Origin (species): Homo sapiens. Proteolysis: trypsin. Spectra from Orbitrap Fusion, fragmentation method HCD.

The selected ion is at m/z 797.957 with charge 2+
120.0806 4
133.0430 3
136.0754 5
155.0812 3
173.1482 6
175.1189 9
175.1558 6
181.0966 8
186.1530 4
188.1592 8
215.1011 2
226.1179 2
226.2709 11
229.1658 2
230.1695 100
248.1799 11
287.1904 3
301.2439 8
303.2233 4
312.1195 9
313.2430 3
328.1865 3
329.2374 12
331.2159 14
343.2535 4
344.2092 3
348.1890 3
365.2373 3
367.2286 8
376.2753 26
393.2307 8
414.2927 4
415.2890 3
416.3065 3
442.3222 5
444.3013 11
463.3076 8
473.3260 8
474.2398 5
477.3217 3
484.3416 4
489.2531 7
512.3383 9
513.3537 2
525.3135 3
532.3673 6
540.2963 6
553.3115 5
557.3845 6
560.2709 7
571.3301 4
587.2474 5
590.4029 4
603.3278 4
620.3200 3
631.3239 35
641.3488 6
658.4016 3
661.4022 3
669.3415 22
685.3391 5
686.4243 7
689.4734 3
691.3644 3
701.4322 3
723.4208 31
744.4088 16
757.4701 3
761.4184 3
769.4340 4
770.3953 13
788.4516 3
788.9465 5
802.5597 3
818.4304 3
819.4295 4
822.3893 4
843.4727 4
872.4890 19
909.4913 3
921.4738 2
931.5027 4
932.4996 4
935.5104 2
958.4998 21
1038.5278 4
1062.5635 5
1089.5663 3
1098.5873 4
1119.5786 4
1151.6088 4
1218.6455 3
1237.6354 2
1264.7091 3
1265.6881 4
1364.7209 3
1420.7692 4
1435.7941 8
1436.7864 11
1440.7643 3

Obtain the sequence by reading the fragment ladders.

With m/z 797.957 and charge 2+, the precursor has a neutral mass of 1593.899 Da.

The y series is read from the C-terminus and starts from water plus a proton (19.018):
y1 376.2753: +357.2575 = K(+229.16)
y2 463.3076: +87.0323 = S
y4 723.4208: +260.1132 = possibly L/I + M(+15.99), or P + Y
y ion 909.4913: +186.0705 = possibly W, or A + D, or E + G
y ion 1038.5278: +129.0365 = E
y ion 1151.6088: +113.0810 = L/I
y ion 1264.7091: +113.1003 = L/I
From the final y ion to the whole peptide (MH+): 330.20 = T with the terminal +229.16

b series read N-terminus first; origin at a proton (1.007):
b1 331.2159: +330.2086 = T with the terminal +229.16
b2 444.3013: +113.0854 = L/I
b3 557.3845: +113.0832 = L/I
b4 686.4243: +129.0398 = E
b5 757.4701: +71.0458 = A
b6 872.4890: +115.0189 = D

Combined: [TMT6plex]-TLLEAD{260.1132}SK[TMT6plex]. These steps give only the mass of each gap. L = Leu or Ile.

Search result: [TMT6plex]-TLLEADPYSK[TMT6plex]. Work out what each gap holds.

PY accounts for the 260.1132 gap (calc. 260.116).
Its calculated mass is 1593.902 Da, and the precursor gives 1593.899.

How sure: 0.99
Fragment annotation: 376.2753 y1 | 463.3076 y2 | 723.4208 y4 | 909.4913 y6 | 1038.5278 y7 | 1151.6088 y8 | 1264.7091 y9 | 331.2159 b1 | 444.3013 b2 | 557.3845 b3 | 686.4243 b4 | 757.4701 b5 | 872.4890 b6 | 303.2233 a1 | 416.3065 a2 | 788.9465 precursor-H2O^2 | 136.0754 imm. Y | 230.1695 whole tag